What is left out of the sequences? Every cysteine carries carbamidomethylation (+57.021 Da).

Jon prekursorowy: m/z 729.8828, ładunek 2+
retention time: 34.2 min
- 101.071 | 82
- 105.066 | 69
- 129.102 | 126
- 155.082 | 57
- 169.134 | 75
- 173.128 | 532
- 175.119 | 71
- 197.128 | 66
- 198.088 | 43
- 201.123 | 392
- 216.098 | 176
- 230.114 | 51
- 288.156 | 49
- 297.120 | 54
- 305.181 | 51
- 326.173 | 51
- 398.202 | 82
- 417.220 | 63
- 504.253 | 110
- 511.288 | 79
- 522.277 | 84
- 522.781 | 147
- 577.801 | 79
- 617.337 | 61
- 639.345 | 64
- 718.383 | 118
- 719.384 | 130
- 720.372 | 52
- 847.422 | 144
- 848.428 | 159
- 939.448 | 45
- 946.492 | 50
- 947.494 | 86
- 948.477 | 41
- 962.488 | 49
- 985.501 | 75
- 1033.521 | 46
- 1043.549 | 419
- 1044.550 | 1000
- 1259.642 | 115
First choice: SISQPVETLSGGQR
Assignment confidence: 0.99
Competing matches: none
Mods: none
Molecular formula: C60H103N19O23
Share of listed intensity explained: 51%
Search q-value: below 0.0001
Observed mass: 1457.751 Da
Residues the ladder does not order: S1-I2, G11-Q13
Peaks accounted for: {"101.071": "Q immonium", "169.134": "int(PV-CO)", "173.128": "a(2)", "175.119": "y(1)", "197.128": "int(PV)", "198.088": "int(SQ-H2O)", "201.123": "b(2)", "216.098": "int(SQ)", "288.156": "b(3)", "326.173": "int(PVE)", "398.202": "b(4)-H2O", "417.220": "y(4)", "504.253": "y(5)", "522.277": "y(10)²⁺", "617.337": "y(6)", "718.383": "y(7)", "847.422": "y(8)", "946.492": "y(9)", "1043.549": "y(10)"}

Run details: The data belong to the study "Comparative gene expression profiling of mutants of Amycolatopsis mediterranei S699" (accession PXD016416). Sampled organism(s): Amycolatopsis mediterranei S699. Sample conditions: material: cells. The proteins underwent trypsin digestion. Tandem mass spectra were obtained on Q Exactive.